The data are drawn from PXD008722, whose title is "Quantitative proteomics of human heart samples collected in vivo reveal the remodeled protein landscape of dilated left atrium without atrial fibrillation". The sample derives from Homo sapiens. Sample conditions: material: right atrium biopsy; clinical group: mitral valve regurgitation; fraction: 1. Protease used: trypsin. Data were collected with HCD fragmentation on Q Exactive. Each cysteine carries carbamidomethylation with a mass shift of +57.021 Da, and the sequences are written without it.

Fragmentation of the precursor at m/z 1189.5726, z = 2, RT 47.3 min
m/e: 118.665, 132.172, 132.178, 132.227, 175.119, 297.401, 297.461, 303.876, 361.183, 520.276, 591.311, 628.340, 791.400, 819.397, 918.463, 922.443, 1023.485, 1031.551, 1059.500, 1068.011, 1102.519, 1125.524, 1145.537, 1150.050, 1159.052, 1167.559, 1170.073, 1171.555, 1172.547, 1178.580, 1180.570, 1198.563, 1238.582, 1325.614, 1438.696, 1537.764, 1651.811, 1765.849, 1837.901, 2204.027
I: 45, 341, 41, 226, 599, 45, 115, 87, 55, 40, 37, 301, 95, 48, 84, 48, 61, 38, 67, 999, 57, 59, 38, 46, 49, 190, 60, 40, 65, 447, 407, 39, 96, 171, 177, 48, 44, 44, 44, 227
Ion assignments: none made
Top candidate: none found
Measured neutral mass: 2377.131 Da